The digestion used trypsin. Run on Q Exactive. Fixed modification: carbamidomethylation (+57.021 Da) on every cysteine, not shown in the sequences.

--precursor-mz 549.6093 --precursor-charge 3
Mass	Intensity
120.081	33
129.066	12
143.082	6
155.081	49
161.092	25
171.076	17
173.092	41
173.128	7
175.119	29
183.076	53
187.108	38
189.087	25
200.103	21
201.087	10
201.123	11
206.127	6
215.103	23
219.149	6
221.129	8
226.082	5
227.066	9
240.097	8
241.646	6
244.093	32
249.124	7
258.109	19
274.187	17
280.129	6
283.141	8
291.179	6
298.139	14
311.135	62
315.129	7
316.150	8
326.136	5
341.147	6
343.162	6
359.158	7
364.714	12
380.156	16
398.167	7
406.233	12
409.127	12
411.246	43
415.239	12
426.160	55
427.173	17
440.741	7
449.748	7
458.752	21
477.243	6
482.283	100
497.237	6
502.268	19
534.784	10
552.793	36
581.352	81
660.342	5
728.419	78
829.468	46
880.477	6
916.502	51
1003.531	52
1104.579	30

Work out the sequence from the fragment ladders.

The neutral mass is 1645.806 Da for the 3+ precursor at m/z 549.6093.

Start at 19.018 (water plus a proton) and follow the y series from the C-terminus:
y1 175.119: +156.101 = R
y2 274.187: +99.068 = V
y3 411.246: +137.059 = H
y4 482.283: +71.037 = A
y5 581.352: +99.069 = V
y6 728.419: +147.067 = F
y7 829.468: +101.049 = T
y8 916.502: +87.034 = S
y9 1003.531: +87.029 = S
y10 1104.579: +101.048 = T
MH+ minus the last y ion: 542.23 = a gap, not read here

What the steps support is <542.23>TSSTFVAHVR; they leave the rest open.

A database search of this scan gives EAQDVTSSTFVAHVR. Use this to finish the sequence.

542.23: EAQDV, 542.234 by calculation
The peptide's calculated mass is 1645.806 Da.

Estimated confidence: 99%
What each peak is: y1 (175.12) | y2 (274.19) | y3 (411.25) | y3²⁺ (206.13) | y4 (482.28) | y4²⁺ (241.65) | y5 (581.35) | y5²⁺ (291.18) | y6 (728.42) | y6²⁺ (364.71) | y7 (829.47) | y7²⁺ (415.24) | y8 (916.50) | y8²⁺ (458.75) | y9 (1003.53) | y9²⁺ (502.27) | y10 (1104.58) | y10²⁺ (552.79) | b2 (201.09) | y7-H2O²⁺ (406.23) | y8-H2O²⁺ (449.75) | b2-H2O (183.08) | b3-H2O (311.14) | b4-H2O (426.16) | a2 (173.09) | TS-CO internal (161.09) | TS-H2O internal (171.08) | VT-CO internal (173.13) | DV-CO internal (187.11) | TS internal (189.09) | AQ internal (200.10) | VT internal (201.12) | DV internal (215.10) | TF-CO internal (221.13) | QD internal (244.09) | TF internal (249.12) | DVT-H2O internal (298.14) | AQD internal (315.13) | DVT internal (316.15) | QDV internal (343.16) | imm F (120.08)